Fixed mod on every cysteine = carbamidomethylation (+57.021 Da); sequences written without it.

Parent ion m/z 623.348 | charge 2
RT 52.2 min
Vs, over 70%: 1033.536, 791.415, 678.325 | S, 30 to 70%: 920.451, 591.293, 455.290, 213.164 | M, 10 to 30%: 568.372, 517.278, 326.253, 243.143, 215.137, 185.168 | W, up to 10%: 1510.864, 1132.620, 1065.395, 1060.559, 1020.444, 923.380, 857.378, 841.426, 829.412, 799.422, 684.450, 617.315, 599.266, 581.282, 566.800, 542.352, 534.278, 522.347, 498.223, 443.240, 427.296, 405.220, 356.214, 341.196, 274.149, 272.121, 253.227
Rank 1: LVLELSGEMVR (prob. 99%)
Modifications: none
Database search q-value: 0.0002
Source protein: NADH dehydrogenase [ubiquinone] iron-sulfur protein 2, mitochondrial (Ndufs2, Q91WD5)
Protein's organism: Mus musculus
Identified fragments: 405.220 y3, 534.278 y4, 591.293 y5, 678.325 y6, 791.415 y7, 920.451 y8, 1033.536 y9, 517.278 y9^2, 1132.620 y10, 566.800 y10^2, 213.164 b2, 455.290 b4, 568.372 b5, 185.168 a2

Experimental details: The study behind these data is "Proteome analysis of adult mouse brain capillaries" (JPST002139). Derived from Mus musculus. Sample conditions: time: adult. Peptides were generated by digestion with trypsin. What were the spectra measured on? TripleTOF 5600.